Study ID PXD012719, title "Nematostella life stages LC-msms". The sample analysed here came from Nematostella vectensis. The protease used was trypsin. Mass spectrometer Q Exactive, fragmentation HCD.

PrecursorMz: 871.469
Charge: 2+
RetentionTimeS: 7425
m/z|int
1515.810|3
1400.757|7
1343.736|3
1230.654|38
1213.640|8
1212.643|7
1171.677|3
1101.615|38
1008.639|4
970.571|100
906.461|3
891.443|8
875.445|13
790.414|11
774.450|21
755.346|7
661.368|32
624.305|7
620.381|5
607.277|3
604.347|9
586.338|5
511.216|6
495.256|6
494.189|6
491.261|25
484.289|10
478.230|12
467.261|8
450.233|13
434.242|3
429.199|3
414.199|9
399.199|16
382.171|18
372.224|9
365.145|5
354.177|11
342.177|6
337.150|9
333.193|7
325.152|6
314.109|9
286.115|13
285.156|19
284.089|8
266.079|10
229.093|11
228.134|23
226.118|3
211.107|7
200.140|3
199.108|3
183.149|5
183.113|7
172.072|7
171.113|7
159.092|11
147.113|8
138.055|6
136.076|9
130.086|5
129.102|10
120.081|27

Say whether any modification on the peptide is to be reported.
No, none to report.

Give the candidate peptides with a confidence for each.
LNNGLEMPVLGLGTWK, 99%

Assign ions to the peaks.
147.113 -> y1 +K, 333.193 -> y2 +W, 434.242 -> y3 +T, 491.261 -> y4 +G, 604.347 -> y5 +L, 661.368 -> y6 +G, 774.450 -> y7 +L, 970.571 -> y9 +PV, 1101.615 -> y10 +M, 1230.654 -> y11 +E, 1343.736 -> y12 +L, 1400.757 -> y13 +G, 228.134 -> b2 +LN, 342.177 -> b3 +N, 399.199 -> b4 +G, 129.102 -> y1-H2O, 130.086 -> y1-NH3, 586.338 -> y5-H2O, 1212.643 -> y11-H2O, 1213.640 -> y11-NH3, 211.107 -> b2-NH3, 325.152 -> b3-NH3, 382.171 -> b4-NH3, 495.256 -> b5-NH3, 624.305 -> b6-NH3, 755.346 -> b7-NH3, 200.140 -> a2, 171.113 -> int GL, 172.072 -> int NG, 229.093 -> int NN, 285.156 -> int NGL, 286.115 -> int NNG, 414.199 -> int NGLE, 159.092 -> W immonium

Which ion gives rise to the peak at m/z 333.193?
You are looking at y2 at m/z 333.193, which corresponds to the last 2 residues (WK), charge 1+.

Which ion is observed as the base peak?
You are looking at y9 at m/z 970.571, which corresponds to the last 9 residues (PVLGLGTWK), charge 1+.